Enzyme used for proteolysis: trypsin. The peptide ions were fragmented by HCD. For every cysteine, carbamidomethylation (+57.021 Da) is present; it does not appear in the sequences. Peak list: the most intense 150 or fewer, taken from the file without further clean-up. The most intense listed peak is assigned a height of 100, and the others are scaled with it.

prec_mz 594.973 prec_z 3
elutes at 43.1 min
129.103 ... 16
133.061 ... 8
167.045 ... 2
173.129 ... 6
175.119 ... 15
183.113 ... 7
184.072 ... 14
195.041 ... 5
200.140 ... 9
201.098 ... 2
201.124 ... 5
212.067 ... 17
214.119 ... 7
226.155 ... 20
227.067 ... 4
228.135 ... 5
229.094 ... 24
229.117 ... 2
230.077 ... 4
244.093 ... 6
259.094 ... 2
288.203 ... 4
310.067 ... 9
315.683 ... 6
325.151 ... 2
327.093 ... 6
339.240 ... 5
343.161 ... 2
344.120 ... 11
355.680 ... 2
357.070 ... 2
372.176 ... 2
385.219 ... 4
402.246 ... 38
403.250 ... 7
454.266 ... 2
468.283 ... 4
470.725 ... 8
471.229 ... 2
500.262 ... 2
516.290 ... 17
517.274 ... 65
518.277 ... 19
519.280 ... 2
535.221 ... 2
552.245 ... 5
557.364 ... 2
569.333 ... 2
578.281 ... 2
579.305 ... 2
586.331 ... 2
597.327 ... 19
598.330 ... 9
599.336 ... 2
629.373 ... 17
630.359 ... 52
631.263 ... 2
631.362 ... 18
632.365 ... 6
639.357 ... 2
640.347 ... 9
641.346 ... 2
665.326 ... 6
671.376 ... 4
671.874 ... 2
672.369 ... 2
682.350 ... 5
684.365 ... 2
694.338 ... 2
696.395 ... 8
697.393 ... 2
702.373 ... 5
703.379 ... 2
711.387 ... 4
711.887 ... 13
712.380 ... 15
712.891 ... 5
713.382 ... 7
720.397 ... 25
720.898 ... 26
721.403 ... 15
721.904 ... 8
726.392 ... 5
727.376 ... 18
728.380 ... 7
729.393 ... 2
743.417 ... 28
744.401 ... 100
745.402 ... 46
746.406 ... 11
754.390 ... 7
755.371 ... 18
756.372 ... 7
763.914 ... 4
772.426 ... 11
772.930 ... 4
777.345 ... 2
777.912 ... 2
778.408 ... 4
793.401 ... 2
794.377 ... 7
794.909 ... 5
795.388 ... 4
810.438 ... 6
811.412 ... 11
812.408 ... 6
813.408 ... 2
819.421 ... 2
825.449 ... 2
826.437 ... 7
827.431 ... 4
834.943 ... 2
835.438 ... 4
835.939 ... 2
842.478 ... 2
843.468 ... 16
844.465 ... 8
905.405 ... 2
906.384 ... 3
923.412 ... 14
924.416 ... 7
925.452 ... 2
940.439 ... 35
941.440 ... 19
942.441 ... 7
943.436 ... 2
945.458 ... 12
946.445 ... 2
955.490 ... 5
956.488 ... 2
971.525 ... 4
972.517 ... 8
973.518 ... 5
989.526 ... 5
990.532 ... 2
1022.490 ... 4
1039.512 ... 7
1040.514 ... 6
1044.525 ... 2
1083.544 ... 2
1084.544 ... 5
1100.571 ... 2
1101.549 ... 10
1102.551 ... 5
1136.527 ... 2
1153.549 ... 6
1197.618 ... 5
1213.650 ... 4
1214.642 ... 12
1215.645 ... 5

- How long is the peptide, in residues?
  It has 15 residues.

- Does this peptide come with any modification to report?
  Yes. Modification entry: deamidation on N12.

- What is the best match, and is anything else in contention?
  NNDPKLEEVNLN(deam)NIR
Reliability: 0.99
Runners-up: none close

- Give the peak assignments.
  y1 175.119, internal NL-CO 200.140, a2 201.098, internal EV-CO 201.124, b2-NH3 212.067, internal VN 214.119, internal PK 226.155, internal NL 228.135, b2 229.094, internal EV 229.117, internal ND 230.077, internal EE 259.094, y2 288.203, y5++ 315.683, internal EVN-H2O 325.151, b3-NH3 327.093, internal PKL 339.240, internal EVN 343.161, b3 344.120, internal LEE 372.176, y3-NH3 385.219, y3 402.246, y3 iso1 403.250, internal DPKL 454.266, internal PKLE 468.283, b8++ 470.725, b8++ iso1 471.229, y4 517.274, y4 iso1 518.277, y4 iso2 519.280, b5-NH3 552.245, internal PKLEE 597.327, internal PKLEE iso1 598.330, internal PKLEE iso2 599.336, y5 630.359, y5 iso1 631.362, y5 iso2 632.365, b6-NH3 665.326, b6 682.350, internal PKLEEV 696.395, internal PKLEEV iso1 697.393, y12-H2O++ 711.387, y12-NH3++ 711.887, y12++ 720.397, y12++ iso1 720.898, y12++ iso2 721.403, y12++ iso3 721.904, y6-NH3 727.376, y6-NH3 iso1 728.380, y6 744.401, y6 iso1 745.402, y6 iso2 746.406, y13++ 777.912, y7-NH3 826.437, y7 843.468, y7 iso1 844.465, b8-NH3 923.412, b8-NH3 iso1 924.416, b8 940.439, b8 iso1 941.440, b8 iso2 942.441, y8-NH3 955.490, y8-NH3 iso1 956.488, y8 972.517, y8 iso1 973.518, b9-NH3 1022.490, b9 1039.512, b9 iso1 1040.514, y9-H2O 1083.544, y9 1101.549, y9 iso1 1102.551, b10-NH3 1136.527, b10 1153.549, y10-NH3 1197.618, y10 1214.642, y10 iso1 1215.645

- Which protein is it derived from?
  Tropomodulin-1 (TMOD1, P28289), residues 192 to 206.

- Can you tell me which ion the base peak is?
  The peak at m/z 744.401 comes from y6, that is, the last 6 residues (NLNNIR), charge 1+.

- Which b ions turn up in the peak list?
  b2, b3, b6, b8, b9 and b10.

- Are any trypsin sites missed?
  1: after K5.